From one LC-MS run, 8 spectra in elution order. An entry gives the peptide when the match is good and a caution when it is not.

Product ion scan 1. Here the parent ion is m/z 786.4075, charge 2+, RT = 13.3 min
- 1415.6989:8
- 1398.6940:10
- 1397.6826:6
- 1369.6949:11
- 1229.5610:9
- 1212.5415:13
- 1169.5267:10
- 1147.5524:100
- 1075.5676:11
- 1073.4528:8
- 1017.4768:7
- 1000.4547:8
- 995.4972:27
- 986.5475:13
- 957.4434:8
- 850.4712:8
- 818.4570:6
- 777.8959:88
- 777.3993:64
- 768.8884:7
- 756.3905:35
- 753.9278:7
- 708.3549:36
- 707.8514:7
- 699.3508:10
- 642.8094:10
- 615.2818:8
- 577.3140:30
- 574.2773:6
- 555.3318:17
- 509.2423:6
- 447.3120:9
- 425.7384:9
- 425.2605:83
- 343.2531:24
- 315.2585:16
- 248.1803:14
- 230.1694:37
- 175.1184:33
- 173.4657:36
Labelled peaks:
- y1, 175.12
- y3, 425.26
- y9, 995.50
- y11, 1229.56
- y11++, 615.28
- b1, 343.25
- b3, 577.31
- b9, 1147.55
- b10++, 642.81
- b11, 1397.68
- b11++, 699.35
- y11-NH3, 1212.54
- a1, 315.26
- a11, 1369.69
- parent-H2O++, 777.40
- parent-NH3++, 777.90
- cleaved tag, 230.17
- b11 iso1, 1398.69
Putative peptide: (+229.16)-LPDAAQGQDHLR, carrying a sodium ion in place of a proton (+21.982 Da) at an undetermined site
Posterior probability: 40%
Other candidates: something unlisted - 60%
Precursor neutral mass: 1570.800 Da

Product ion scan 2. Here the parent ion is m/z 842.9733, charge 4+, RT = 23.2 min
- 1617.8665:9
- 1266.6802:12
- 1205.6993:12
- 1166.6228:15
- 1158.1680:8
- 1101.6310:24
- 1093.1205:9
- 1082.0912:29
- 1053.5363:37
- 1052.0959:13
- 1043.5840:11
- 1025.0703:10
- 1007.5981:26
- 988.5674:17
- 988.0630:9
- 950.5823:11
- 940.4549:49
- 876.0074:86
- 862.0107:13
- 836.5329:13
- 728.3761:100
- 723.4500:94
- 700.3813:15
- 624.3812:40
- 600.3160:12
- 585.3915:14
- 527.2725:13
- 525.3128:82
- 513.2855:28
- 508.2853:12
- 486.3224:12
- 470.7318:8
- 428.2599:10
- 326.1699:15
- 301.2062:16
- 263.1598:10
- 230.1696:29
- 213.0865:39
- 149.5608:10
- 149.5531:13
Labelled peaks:
- y4, 428.26
- y5, 525.31
- y5++, 263.16
- y6, 624.38
- y7, 723.45
- y8, 836.53
- y9, 950.58
- y10, 1007.60
- y12, 1205.70
- y16, 1617.87
- y17++, 988.06
- y18++, 1052.10
- y19++, 1101.63
- y20++, 1158.17
- b1, 301.21
- b3, 513.29
- b4, 600.32
- b5, 728.38
- b7, 940.45
- b8, 1053.54
- b9, 1166.62
- b12++, 876.01
- b15++, 1025.07
- b16++, 1082.09
- b20++, 1266.68
- y5-NH3, 508.29
- y18-NH3++, 1043.58
- y19-NH3++, 1093.12
- a5, 700.38
- internal PD, 213.09
- internal PDL, 326.17
- internal QK(+229.16), 486.32
- internal VQK(+229.16), 585.39
- cleaved tag, 230.17
- y17++ iso1, 988.57
Putative peptide: (+229.16)-APDSQPDLIVQK(+229.16)PSNNPTGNIVVPPGVR with an M+1 precursor
Posterior probability: 99%
Protein: Uncharacterized protein (CTHT_0050330, G0SD06); Precursor neutral mass: 3367.864 Da (M+1 peak)

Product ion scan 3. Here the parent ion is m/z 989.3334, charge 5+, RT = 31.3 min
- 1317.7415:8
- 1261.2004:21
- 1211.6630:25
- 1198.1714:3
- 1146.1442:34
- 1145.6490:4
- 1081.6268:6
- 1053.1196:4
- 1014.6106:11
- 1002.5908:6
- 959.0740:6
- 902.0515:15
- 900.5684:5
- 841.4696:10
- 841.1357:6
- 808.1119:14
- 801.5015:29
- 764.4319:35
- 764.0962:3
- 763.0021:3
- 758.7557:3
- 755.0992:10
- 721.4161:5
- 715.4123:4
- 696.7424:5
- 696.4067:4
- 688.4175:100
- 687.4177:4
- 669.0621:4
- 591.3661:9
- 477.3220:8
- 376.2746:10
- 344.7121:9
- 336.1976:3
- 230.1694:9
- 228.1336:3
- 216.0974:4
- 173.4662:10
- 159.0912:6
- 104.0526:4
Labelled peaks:
- y1, 376.27
- y2, 477.32
- y3, 591.37
- y4, 688.42
- y4++, 344.71
- y5, 801.50
- y6, 900.57
- y7, 1014.61
- b8++, 763.00
- b10++, 902.05
- b11++, 959.07
- b12++, 1002.59
- b13++, 1053.12
- b14++, 1081.63
- b14+++, 721.42
- b15++, 1146.14
- b15+++, 764.43
- b16++, 1211.66
- b16+++, 808.11
- b17++, 1261.20
- b17+++, 841.14
- b18++, 1317.74
- y4-NH3++, 336.20
- internal NT, 216.10
- internal IN, 228.13
- M immonium, 104.05
- W immonium, 159.09
- cleaved tag, 230.17
- b17+++ iso1, 841.47
Putative peptide: (+229.16)-LK(+229.16)K(+229.16)PLAGEYDNSTGEMVINTEWGSFDNQLNVLPNTK(+229.16) with an M+3 precursor
Posterior probability: 85%
Other candidates: something unlisted - 15%
Protein: Phosphotransferase (CTHT_0014980, G0S1V6); Precursor neutral mass: 4941.631 Da (M+3 peak)

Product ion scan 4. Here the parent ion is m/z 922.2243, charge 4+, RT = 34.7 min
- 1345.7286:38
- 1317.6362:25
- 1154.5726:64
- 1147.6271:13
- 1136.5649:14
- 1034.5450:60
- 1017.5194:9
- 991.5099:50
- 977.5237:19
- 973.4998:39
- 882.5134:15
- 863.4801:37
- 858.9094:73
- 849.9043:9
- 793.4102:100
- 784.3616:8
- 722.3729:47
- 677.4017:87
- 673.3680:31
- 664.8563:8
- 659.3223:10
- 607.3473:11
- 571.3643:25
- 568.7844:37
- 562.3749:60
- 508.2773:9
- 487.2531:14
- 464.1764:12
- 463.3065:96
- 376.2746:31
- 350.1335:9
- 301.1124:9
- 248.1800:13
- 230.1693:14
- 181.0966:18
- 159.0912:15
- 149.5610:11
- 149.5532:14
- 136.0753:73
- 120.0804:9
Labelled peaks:
- y1, 376.27
- y2, 463.31
- y3, 562.37
- y4, 677.40
- y5, 863.48
- y6, 977.52
- y7, 1034.55
- y8, 1147.63
- b2, 508.28
- b3, 607.35
- b4, 722.37
- b5, 793.41
- b7, 991.51
- b8, 1154.57
- b9, 1317.64
- y7-NH3, 1017.52
- b7-H2O, 973.50
- b8-H2O, 1136.56
- internal GEN, 301.11
- internal YGE, 350.13
- internal YGEN, 464.18
- F immonium, 120.08
- Y immonium, 136.08
- W immonium, 159.09
- cleaved tag, 230.17
Putative peptide: (+229.16)-FMVDAPTYYGENVFITGSTP(+15.99)TLGNWDVSK(+229.16) with an M+2 precursor
Posterior probability: 90%
Protein: Glucoamylase (CTHT_0020730, G0S3E5); Precursor neutral mass: 3684.868 Da (M+2 peak)

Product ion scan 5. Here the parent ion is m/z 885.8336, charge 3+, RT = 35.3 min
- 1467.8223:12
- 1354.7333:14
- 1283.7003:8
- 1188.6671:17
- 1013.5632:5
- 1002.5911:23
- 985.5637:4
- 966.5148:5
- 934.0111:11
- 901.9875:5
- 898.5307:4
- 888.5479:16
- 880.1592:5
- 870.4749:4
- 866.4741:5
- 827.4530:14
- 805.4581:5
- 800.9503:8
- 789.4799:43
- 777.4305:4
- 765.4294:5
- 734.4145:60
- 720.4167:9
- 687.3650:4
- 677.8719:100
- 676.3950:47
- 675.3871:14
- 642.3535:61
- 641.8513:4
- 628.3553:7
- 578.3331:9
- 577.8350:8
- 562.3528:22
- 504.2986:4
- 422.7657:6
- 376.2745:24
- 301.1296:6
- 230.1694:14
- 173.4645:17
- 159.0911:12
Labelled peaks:
- y1, 376.27
- y2, 562.35
- y3, 676.40
- y4, 789.48
- y5, 888.55
- y6, 1002.59
- y7, 1188.67
- b3++, 422.77
- b4++, 504.30
- b5++, 577.84
- b6, 1283.70
- b6++, 642.35
- b7, 1354.73
- b7++, 677.87
- b8, 1467.82
- b8++, 734.41
- b9++, 827.45
- b11++, 934.01
- y6-NH3, 985.56
- parent-NH3+++, 880.16
- internal WN, 301.13
- W immonium, 159.09
- cleaved tag, 230.17
- b5++ iso1, 578.33
Putative peptide: (+229.16)-K(+229.16)AE(+57.02)YFEAIWNVINWK(+229.16)
Posterior probability: 75%
Other candidates: something unlisted - 25%
Precursor neutral mass: 2654.479 Da

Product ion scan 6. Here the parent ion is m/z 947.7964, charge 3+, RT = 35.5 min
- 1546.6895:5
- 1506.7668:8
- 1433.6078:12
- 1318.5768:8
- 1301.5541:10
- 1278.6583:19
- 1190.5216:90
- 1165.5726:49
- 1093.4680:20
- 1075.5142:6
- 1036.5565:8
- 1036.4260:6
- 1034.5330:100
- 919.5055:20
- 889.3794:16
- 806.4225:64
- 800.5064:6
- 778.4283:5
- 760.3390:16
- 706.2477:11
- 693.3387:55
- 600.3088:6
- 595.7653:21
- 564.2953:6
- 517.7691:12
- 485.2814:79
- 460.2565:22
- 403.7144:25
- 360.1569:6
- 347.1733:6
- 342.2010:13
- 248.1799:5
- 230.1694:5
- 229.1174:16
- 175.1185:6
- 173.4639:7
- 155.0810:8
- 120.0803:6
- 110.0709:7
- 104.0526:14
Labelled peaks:
- y1, 175.12
- y4, 485.28
- y5, 600.31
- y6, 760.34
- y7, 889.38
- y9, 1093.47
- y10, 1190.52
- y10++, 595.77
- y11, 1318.58
- y12, 1433.61
- y13, 1546.69
- b3, 564.30
- b4, 693.34
- b5, 806.42
- b6, 919.51
- b7, 1034.53
- y11-NH3, 1301.55
- a5, 778.43
- internal PG, 155.08
- internal ID, 229.12
- internal IID, 342.20
- internal PGFEC(+57.02)D, 706.25
- M immonium, 104.05
- F immonium, 120.08
- cleaved tag, 230.17
Putative peptide: (+229.16)-GNYEIIDM(+15.99)LLDQPGFEC(+57.02)DPVNR with an M+1 precursor
Posterior probability: 90%
Protein: Putative ankyrin repeat protein (CTHT_0015010, G0S1V9); Precursor neutral mass: 2840.367 Da (M+1 peak)

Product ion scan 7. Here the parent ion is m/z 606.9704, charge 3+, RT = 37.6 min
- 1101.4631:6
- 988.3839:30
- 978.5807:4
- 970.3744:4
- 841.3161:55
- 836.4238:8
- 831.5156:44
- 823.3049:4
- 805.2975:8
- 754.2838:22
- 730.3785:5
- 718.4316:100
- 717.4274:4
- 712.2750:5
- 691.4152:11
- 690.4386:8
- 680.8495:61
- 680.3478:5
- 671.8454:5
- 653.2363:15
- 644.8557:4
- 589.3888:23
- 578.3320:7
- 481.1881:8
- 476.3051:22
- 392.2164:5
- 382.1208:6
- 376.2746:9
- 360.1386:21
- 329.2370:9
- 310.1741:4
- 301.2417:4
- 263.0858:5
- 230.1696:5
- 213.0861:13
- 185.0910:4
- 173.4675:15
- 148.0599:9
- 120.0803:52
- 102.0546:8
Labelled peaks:
- y1, 148.06
- y2, 263.09
- y3, 360.14
- y6, 653.24
- y7, 754.28
- y8, 841.32
- y9, 988.38
- y10, 1101.46
- b1, 329.24
- b2, 476.31
- b3, 589.39
- b4, 718.43
- b5, 831.52
- b6, 978.58
- y8-H2O, 823.30
- y9-H2O, 970.37
- a1, 301.24
- a4, 690.44
- internal PD-CO, 185.09
- internal PD, 213.09
- E immonium, 102.05
- F immonium, 120.08
- cleaved tag, 230.17
Putative peptide: (+229.16)-VFLELFSTGDVPDE + a sodium ion in place of a proton (+21.982 Da) (site open)
Posterior probability: 90%
Protein: nitric oxide dioxygenase (CTHT_0019520, G0S336); Precursor neutral mass: 1817.889 Da

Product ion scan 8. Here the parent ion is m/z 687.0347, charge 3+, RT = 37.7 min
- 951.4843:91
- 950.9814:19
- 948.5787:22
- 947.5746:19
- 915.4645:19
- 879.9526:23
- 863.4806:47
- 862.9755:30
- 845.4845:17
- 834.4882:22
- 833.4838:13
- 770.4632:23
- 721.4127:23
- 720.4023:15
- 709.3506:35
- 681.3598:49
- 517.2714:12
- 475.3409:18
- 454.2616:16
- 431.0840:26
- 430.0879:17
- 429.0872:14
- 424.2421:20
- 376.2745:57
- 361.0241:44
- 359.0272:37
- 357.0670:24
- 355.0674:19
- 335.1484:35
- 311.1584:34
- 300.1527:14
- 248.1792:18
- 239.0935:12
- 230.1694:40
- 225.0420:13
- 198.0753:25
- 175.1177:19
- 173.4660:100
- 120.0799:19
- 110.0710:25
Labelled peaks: none made
Putative peptide: not identified
Precursor neutral mass: 2058.082 Da

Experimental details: The sample was sourced from Thermochaetoides thermophila. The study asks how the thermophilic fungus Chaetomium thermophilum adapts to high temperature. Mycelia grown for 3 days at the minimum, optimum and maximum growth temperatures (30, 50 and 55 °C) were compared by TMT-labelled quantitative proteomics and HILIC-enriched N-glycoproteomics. Sample conditions: strain: CGMCC 3.17990; material: mycelium; medium: CCM medium; time: 3 days growth; temperature: 30, 50 and 55 °C mixed in one TMT set; fraction: 12. Digestion protease: trypsin. Instrument and fragmentation method: Q Exactive Plus, HCD.